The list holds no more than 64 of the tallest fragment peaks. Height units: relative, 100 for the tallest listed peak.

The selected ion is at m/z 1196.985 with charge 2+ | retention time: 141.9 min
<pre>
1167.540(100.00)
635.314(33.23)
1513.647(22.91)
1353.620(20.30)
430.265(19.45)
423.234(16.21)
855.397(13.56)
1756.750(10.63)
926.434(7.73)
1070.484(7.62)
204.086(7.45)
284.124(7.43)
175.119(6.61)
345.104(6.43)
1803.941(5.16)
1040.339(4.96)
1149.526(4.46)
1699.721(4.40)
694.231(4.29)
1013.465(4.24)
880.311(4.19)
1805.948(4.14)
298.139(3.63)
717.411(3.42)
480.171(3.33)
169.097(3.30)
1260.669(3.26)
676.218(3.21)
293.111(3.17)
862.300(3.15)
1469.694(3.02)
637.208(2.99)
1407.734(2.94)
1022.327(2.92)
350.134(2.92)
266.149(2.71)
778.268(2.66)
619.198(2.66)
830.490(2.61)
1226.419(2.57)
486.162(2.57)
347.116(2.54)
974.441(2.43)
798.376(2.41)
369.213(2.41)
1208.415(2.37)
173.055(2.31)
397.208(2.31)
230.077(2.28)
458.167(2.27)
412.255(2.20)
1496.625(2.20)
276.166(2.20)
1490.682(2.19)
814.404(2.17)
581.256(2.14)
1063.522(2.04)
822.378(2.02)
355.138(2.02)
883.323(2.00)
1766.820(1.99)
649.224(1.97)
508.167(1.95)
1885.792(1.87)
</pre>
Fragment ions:
ion	m/z
y(1) +R	175.119
y(2) +T	276.166
y(3) +F	423.234
y(5) +PD	635.314
y(6) +Y	798.376
y(7) +G	855.397
y(8) +A	926.434
y(9) +S	1013.465
y(10) +G	1070.484
y(11) +P	1167.540
y(12) +W	1353.620
y(13) +C[Carbamidomethyl]	1513.647
y(14) +W	1699.721
y(15) +G	1756.750
y(16) +E	1885.792
b(2) +DG	173.055
b(3) +G	230.077
b(4) +D	345.104
b(5) +Y	508.167
b(6) +E	637.208
b(7) +G	694.231
b(8) +W	880.311
b(9) +C[Carbamidomethyl]	1040.339
b(10) +W	1226.419
y(11)-H2O	1149.526
y(13)-NH3	1496.625
b(6)-H2O	619.198
b(7)-H2O	676.218
b(8)-H2O	862.300
b(9)-H2O	1022.327
b(10)-H2O	1208.415
a(5)	480.171
int(YE)	293.111
int(WC[Carbamidomethyl])	347.116
int(YEG)	350.134
ID: DGGDYEGWC[Carbamidomethyl]WPGSAGYPDFTR
P(correct): 99%
Modified residues: carbamidomethylation on C9; Chemical formula: C107H137N27O35S; Share of listed intensity explained: 75%; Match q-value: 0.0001; Source protein: Neutral alpha-glucosidase AB (GANAB, A0A671WPC5); Position in protein: 503-523; Precursor neutral mass: 2391.955 Da; Residues the ladder does not order: D1-G2, P17-D18

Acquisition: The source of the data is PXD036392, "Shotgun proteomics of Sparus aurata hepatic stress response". Sample organism: Sparus aurata. Protein digestion was performed with trypsin. Spectra were acquired on Q Exactive.